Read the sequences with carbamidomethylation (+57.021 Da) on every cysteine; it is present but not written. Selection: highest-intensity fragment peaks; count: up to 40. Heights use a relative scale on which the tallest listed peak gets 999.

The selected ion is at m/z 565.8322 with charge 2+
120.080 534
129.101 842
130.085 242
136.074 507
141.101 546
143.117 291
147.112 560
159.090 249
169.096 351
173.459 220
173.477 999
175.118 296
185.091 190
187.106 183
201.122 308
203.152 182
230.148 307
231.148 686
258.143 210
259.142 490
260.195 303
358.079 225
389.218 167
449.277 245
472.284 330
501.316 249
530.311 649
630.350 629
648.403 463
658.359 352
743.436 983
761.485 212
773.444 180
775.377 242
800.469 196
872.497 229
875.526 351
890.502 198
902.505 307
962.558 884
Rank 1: APSNIFQIIK
Match probability: 0.99
Alternative assignments: n/a
PTMs: none; Explained intensity: 39%; Source protein: Calpain-2 catalytic subunit-like protein (ROHU_009303, A0A498MZM9); Position in protein: 220-229; Protein's organism: Labeo rohita; Measured neutral mass: 1129.650 Da; Order not shown by the fragments: F6-I8
Fragment assignments: 147.112 is y1 +K; 260.195 is y2 +I; 648.403 is y5 +FQI; 761.485 is y6 +I; 875.526 is y7 +N; 962.558 is y8 +S; 530.311 is y9(2+) +P; 169.096 is b2 +AP; 129.101 is y1-18; 130.085 is y1-17; 141.101 is a2; 389.218 is internal IFQ; 120.080 is immonium F

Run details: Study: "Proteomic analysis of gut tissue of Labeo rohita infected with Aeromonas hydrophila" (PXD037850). Species: Labeo rohita. Conditions of this sample: material: intestine tissue; treatment: vehicle (PBS injection); time: 48 hours post infection. The digesting enzyme was trypsin. Fragment spectra were generated by HCD and measured on Orbitrap Fusion.